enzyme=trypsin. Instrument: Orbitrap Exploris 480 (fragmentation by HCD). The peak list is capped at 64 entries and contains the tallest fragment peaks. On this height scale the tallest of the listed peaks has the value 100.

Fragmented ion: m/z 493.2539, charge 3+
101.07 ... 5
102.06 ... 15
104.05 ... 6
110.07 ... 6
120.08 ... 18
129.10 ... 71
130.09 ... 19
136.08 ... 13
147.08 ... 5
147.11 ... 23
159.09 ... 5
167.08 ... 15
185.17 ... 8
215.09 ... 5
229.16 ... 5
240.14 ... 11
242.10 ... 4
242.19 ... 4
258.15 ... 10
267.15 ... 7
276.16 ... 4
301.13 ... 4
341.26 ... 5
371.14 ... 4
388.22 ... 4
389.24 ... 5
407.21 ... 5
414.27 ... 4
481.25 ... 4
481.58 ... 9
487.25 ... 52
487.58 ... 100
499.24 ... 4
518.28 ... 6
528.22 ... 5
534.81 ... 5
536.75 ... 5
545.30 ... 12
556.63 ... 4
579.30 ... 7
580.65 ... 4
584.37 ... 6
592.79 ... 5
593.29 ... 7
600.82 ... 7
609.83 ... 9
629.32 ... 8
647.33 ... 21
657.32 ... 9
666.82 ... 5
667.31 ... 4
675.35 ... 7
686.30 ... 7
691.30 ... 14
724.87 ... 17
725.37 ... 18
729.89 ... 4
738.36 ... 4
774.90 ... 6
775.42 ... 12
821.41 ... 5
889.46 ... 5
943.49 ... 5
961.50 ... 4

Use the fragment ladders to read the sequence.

The uncharged mass of the precursor at m/z 493.2539 (3+) is 1476.740 Da.

y series from the C-terminal end, starting value H2O + H+ (19.018):
y1 147.11: +128.09 = K
y2 276.16: +129.05 = E
y3 389.24: +113.08 = L/I
y4 518.28: +129.04 = E
y5 647.33: +129.05 = E
y6 775.42: +128.09 = K
y7 961.50: +186.08 = W
From the last y ion up to MH+: 516.25 = unidentified residues

Together the steps give <gap 516.25>WKEELEK, with each open stretch written as its mass. L is written for L/I.

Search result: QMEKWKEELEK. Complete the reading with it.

516.25: QMEK, 516.237 by calculation
Total: 1476.728 Da calculated, 1476.740 Da from the precursor.

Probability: 0.99
Marked peaks: 487.58 [precursor-NH3+++] | 129.10 [y1-H2O] | 487.25 [precursor-H2O+++] | 147.11 [y1] | 647.33 [y5] | 130.09 [y1-NH3] | 102.06 [E immonium] | 775.42 [y6] | 545.30 [y8++] | 258.15 [y2-H2O] | 609.83 [y9++] | 657.32 [b10-H2O++] | 629.32 [y5-H2O] | 675.35 [y10++] | 686.30 [b5-NH3] | 593.29 [b9-NH3++] | 600.82 [y9-H2O++] | 518.28 [y4] | 104.05 [M immonium] | 666.82 [y10-NH3++] | 159.09 [W immonium] | 101.07 [a1] | 536.75 [b8-NH3++] | 943.49 [y7-H2O] | 592.79 [b9-H2O++] | 389.24 [y3] | 407.21 [b6-H2O++] | 371.14 [b3-H2O] | 961.50 [y7] | 242.10 [b2-H2O] | 276.16 [y2] | 481.25 [y7++] | 388.22 [y6++] | 499.24 [b4-H2O]